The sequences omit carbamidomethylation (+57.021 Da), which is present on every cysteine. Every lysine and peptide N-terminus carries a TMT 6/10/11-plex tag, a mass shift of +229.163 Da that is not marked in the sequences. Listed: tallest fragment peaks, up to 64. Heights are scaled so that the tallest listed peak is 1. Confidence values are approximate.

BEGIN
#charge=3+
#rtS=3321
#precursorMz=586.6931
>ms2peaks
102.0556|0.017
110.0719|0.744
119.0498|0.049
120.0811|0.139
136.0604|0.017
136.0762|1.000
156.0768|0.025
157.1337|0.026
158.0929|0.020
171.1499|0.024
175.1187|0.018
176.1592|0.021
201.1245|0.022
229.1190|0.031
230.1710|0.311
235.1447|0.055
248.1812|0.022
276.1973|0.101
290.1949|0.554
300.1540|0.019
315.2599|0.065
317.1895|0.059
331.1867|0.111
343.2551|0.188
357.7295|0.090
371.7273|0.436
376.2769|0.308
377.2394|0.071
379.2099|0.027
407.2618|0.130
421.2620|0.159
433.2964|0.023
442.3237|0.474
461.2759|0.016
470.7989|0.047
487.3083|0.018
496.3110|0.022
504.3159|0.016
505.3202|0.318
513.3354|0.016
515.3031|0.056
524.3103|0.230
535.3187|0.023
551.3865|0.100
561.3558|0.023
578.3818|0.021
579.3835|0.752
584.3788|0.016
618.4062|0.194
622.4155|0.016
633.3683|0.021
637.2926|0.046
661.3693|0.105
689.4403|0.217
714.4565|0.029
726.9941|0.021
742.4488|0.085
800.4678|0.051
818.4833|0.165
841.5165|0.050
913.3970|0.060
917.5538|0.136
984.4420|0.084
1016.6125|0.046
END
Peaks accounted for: 376.28 -> y1 +K, 505.32 -> y2 +E, 618.41 -> y3 +L, 689.44 -> y4 +A, 818.48 -> y5 +E, 917.55 -> y6 +V, 343.26 -> b1 +I, 442.32 -> b2 +V, 579.38 -> b3 +H, 290.19 -> b3^2+, 742.45 -> b4 +Y, 371.73 -> b4^2+, 841.52 -> b5 +V, 421.26 -> b5^2+, 470.80 -> b6^2+ +V, 535.32 -> b7^2+ +E, 487.31 -> y2-H2O, 800.47 -> y5-H2O, 315.26 -> a1, 551.39 -> a3, 714.46 -> a4, 201.12 -> internal-VE-CO, 229.12 -> internal-VE, 300.15 -> internal-VEA, 102.06 -> Imm-E, 110.07 -> Imm-H, 136.08 -> Imm-Y, 230.17 -> intact tag
Suggested sequence: IVHYVVEALEK (99%)
Mods: only the fixed ones; Molecular formula: C77[13C]8H138N16[15N]2O21; Monoisotopic mass: 1757.0493 Da; Explained intensity: 78%; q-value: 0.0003; Source protein: Titin (TTN, Q8WZ42); Protein positions: 27333-27343; Residues whose order the peaks leave open: none

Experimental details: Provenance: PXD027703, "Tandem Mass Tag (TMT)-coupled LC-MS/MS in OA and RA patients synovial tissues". Taxonomy: Homo sapiens. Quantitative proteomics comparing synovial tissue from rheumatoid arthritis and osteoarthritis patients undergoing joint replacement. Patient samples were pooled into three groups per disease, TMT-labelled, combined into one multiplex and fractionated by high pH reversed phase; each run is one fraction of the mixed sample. Protein digestion was performed with trypsin. Spectra were acquired by HCD fragmentation; the instrument was Q Exactive.